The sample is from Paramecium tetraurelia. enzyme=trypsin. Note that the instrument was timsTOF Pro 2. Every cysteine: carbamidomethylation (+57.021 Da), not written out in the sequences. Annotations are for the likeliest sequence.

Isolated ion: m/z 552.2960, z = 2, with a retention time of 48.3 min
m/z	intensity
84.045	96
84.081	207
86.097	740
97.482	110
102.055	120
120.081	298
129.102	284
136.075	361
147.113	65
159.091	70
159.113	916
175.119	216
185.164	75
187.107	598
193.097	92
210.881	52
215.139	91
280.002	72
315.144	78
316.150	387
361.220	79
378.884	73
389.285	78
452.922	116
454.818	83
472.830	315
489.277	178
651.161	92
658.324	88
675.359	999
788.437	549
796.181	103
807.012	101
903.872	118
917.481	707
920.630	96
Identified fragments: 84.045: E-H2O immonium, 86.097: L/I immonium, 102.055: E immonium, 159.091: W immonium, 159.113: a2, 175.119: y1, 187.107: b2, 315.144: WQ internal, 316.150: b3, 361.220: y3, 489.277: y4, 658.324: y5-NH3, 675.359: y5, 788.437: y6, 917.481: y7
Assignment: SVEIWQSVR
Confidence: 99%
Mods: none; Elemental formula: C49H78N14O15; Calculated monoisotopic mass: 1102.5771 Da; Mass error: +0.3 ppm; Cleavages seen: 6 of 8; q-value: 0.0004; Observed mass: 1102.577 Da; Residues the ladder does not order: S1-V2, S7-V8